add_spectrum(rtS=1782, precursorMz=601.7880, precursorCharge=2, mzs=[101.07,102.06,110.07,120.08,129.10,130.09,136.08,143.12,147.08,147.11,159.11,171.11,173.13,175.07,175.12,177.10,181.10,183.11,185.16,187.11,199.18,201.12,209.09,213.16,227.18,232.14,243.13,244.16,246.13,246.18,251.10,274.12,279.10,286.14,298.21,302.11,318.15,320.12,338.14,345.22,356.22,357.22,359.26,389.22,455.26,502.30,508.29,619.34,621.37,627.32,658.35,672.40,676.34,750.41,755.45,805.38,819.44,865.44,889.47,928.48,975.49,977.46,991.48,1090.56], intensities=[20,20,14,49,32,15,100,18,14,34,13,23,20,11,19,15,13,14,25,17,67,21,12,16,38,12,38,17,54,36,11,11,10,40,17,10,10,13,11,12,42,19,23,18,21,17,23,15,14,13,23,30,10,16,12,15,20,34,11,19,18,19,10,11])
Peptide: SSYDELYIGR
Estimated confidence: 99%
Also possible: nothing close
Modifications: none
Calculated monoisotopic mass: 1201.5615 Da
Precursor error: -0.1 ppm
Intensity explained: 21%
Backbone bonds with an ion: 8 of 9
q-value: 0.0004
Cleavage: one end was not made by the enzyme
Residues whose order the peaks leave open: none
Identified fragments: Y immonium = 136.08, y7 = 865.44, y4 = 508.29, E immonium = 102.06, y1 = 175.12, y6 = 750.41, y5 = 621.37, a2 = 147.08, b3-H2O = 320.12, y2 = 232.14, y3 = 345.22, b2 = 175.07, b3 = 338.14

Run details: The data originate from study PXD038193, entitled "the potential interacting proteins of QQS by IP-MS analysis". Taxonomy: Arabidopsis thaliana. Conditions of this sample: material: anthers; time: flower stage 12-15; genotype: QQS overexpression (35S:QQS-GFP); extract: anti-GFP immunoprecipitation. Proteolytic enzyme: trypsin. Note that the data were acquired on LTQ with HCD fragmentation.